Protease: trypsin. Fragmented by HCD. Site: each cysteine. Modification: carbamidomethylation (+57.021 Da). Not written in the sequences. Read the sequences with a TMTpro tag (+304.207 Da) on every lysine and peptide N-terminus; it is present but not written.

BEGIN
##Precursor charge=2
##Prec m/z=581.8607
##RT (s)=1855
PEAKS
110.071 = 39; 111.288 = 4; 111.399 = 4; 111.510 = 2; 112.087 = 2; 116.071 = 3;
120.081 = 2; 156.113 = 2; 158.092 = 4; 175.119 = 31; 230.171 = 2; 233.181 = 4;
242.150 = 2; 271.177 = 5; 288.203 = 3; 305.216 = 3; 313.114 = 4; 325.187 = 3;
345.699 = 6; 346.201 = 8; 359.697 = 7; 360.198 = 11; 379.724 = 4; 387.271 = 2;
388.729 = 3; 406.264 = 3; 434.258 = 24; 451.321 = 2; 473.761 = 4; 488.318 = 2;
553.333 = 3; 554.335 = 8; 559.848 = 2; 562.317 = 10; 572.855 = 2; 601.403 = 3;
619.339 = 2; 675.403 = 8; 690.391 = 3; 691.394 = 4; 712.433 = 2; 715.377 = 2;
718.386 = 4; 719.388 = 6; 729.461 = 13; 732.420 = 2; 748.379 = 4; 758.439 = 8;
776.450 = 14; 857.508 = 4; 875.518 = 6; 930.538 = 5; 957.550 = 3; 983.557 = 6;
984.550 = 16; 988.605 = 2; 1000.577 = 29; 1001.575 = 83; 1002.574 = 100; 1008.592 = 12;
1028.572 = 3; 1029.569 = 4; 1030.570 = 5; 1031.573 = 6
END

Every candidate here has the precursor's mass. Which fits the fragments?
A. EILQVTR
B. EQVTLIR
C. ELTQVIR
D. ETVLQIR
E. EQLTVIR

Choice E, EQLTVIR.

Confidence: 99%
Annotation:
- 175.119: y1
- 288.203: y2
- 387.271: y3
- 488.318: y4
- 601.403: y5
- 729.461: y6
- 434.258: b1
- 562.317: b2
- 675.403: b3
- 776.450: b4
- 875.518: b5
- 988.605: b6
- 158.092: y1-NH3
- 271.177: y2-NH3
- 712.433: y6-NH3
- 758.439: b4-H2O
- 857.508: b5-H2O
- 406.264: a1
- 572.855: prec-H2O++
- 112.087: R-NH3 immonium
- 305.216: whole tag